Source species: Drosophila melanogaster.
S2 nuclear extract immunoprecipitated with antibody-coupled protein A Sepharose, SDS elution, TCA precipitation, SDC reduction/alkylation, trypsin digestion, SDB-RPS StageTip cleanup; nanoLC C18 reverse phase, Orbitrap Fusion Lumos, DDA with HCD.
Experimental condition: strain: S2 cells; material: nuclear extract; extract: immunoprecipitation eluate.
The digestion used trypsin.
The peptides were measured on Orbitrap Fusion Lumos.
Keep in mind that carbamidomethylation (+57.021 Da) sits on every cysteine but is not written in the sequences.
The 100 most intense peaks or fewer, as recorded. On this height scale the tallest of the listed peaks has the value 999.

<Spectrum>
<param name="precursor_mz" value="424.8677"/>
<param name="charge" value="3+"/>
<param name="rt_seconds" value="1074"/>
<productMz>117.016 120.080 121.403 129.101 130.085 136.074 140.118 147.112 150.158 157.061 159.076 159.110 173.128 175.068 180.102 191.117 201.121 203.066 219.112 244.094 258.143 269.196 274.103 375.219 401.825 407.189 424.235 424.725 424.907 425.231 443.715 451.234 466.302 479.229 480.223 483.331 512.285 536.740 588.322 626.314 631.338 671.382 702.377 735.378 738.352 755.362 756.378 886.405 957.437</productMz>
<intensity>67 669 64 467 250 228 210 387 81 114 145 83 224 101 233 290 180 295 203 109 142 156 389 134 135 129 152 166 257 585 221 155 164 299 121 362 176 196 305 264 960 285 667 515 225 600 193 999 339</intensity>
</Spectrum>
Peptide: ISDAMENHVEK
How sure: near certain
Runners-up: none
Error: -0.3 ppm
Bonds covered: 8 of 10
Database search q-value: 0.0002
Order taken from the database: I1-S2, V9-E10
Identified fragments: 886.41 [y7] | 755.36 [y6] | 129.10 [y1-H2O] | 274.10 [int SDA] | 147.11 [y1] | 957.44 [y8] | 479.23 [y8^2] | 626.31 [y5] | 130.09 [y1-NH3] | 738.35 [y6-NH3] | 173.13 [a2] | 443.72 [y7^2] | 536.74 [y9^2] | 201.12 [b2] | 512.29 [y4] | 258.14 [y2-H2O] | 375.22 [y3]